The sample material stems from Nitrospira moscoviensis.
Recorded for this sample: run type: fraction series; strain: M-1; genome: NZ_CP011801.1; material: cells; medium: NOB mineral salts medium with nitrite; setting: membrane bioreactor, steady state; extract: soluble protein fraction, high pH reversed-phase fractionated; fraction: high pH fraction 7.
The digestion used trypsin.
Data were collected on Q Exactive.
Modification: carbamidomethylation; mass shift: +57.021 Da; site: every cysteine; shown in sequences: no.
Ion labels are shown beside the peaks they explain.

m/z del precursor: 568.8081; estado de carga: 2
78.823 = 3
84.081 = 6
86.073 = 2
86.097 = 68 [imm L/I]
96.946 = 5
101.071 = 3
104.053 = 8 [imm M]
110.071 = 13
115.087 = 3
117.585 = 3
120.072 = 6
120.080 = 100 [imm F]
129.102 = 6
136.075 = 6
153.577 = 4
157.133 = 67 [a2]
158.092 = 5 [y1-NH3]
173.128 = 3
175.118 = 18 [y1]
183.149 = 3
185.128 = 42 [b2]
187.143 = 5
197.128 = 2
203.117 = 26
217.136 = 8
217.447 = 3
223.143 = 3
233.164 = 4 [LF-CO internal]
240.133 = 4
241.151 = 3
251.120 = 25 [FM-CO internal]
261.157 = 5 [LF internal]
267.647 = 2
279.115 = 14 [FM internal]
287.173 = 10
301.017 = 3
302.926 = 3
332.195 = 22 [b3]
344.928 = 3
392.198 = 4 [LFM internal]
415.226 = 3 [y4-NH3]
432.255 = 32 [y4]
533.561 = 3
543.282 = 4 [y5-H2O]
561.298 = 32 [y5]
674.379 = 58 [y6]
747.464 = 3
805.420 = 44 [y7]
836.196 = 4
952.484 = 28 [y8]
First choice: ALFMLEGSLR
Posterior probability: 99%
Other contenders: none found
PTMs: none
Calculated monoisotopic mass: 1135.6060 Da
Intensity explained: 80%
Order not fixed by the main ion series: A1-L2, G7-L9